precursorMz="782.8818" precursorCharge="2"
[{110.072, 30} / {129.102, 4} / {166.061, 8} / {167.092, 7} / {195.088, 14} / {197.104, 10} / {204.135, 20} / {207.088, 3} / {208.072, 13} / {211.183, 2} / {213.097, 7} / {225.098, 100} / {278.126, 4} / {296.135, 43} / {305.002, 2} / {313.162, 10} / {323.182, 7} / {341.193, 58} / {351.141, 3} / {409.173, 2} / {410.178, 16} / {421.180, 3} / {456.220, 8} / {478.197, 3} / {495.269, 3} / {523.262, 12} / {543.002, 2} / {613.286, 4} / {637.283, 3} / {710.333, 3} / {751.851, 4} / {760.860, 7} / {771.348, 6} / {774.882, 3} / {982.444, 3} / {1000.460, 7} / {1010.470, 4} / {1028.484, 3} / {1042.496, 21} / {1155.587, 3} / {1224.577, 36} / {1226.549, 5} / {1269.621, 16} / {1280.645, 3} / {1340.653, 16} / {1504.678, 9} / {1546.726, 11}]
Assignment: SHANIGTIGHVDHGK plus a sodium ion in place of a proton (+21.982 Da), site not determined
Conf.: fairly high
Peaks accounted for:
* 110.072 = imm H
* 129.102 = y1-H2O
* 167.092 = int GH-CO
* 195.088 = int GH
* 197.104 = a2
* 204.135 = y2
* 207.088 = b2-H2O
* 225.098 = b2
* 278.126 = b3-H2O
* 296.135 = b3
* 323.182 = y3-H2O
* 341.193 = y3
* 410.178 = b4
* 478.197 = y4
* 495.269 = a5
* 523.262 = b5
* 771.348 = y7
* 1042.496 = y10
* 1155.587 = y11
* 1224.577 = b12
* 1269.621 = y12
* 1340.653 = y13

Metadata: The biological source of the sample is Bacillus subtilis subsp. subtilis str. 168. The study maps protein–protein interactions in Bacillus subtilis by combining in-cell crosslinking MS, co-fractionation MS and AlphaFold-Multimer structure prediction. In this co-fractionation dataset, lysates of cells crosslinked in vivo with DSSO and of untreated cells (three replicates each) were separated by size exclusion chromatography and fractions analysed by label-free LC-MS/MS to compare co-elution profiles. Sample conditions: strain: 168. Digestion protease: trypsin. Spectrometer: Q Exactive.